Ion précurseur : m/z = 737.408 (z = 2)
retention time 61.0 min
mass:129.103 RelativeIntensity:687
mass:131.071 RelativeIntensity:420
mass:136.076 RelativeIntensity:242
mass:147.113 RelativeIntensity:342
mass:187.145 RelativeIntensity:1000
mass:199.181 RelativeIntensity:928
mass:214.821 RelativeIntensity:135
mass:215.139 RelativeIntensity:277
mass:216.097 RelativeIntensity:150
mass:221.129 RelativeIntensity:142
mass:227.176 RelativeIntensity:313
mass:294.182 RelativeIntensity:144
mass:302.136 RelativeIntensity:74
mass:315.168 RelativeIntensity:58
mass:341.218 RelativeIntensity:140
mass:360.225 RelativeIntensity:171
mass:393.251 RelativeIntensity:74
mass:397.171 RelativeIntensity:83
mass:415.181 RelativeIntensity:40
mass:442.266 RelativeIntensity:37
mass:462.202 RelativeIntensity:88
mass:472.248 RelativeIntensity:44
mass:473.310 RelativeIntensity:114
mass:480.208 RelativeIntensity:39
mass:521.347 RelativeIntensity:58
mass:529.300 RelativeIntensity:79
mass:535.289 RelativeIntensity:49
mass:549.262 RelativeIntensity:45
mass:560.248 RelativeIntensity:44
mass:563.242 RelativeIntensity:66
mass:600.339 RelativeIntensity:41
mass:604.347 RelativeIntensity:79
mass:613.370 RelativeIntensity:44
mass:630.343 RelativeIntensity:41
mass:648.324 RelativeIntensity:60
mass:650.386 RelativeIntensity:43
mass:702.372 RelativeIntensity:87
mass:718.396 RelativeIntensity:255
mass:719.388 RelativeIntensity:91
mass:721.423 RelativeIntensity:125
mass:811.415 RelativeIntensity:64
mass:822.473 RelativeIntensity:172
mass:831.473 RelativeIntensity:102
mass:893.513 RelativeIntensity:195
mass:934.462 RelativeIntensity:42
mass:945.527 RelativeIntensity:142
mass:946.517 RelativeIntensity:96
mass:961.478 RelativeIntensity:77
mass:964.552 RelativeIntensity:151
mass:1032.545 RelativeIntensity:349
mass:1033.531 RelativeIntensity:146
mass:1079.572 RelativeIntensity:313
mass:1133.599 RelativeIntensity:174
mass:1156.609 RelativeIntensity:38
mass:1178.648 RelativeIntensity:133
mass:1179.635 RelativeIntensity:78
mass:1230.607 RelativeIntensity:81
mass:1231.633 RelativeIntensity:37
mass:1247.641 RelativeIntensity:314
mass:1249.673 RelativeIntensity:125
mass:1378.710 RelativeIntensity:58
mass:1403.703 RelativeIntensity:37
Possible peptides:
* LINTSNINMLNVK	near certain, 99%
Modified residues: none | Monoisotopic mass: 1472.8021 Da | Share of listed intensity explained: 44% | Bonds covered: 10 of 12 | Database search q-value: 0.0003 | Source protein: Uncharacterized protein (PF3D7_0704300, A0A143ZVW7) | Taxon: Plasmodium falciparum | Stretches of unproven order: N11-V12
Ion assignments:
199.181 → a_2
129.103 → y_1-H2O
1032.545 → y_9
147.113 → y_1
1247.641 → y_11
227.176 → b_2
718.396 → y_6
1133.599 → y_10
360.225 → y_3
945.527 → y_8
341.218 → b_3
473.310 → y_4
831.473 → y_7
1230.607 → y_11-NH3
604.347 → y_5
529.300 → b_5
315.168 → int SNI
442.266 → b_4

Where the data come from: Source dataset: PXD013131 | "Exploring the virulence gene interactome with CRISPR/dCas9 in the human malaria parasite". The sample under study is from Plasmodium falciparum 3D7. The study identifies proteins associated with var virulence gene regulatory elements in Plasmodium falciparum by targeting a tagged, catalytically inactive Cas9 to var promoters or introns, cross-linking, and immunoprecipitating chromatin for label-free proteomics. A non-targeted dCas9 strain served as background control, with replicate immunoprecipitations per strain. Recorded for this sample: strain: 3D7. Enzyme used for proteolysis: trypsin. Instrument = Q Exactive HF-X; fragmentation = HCD.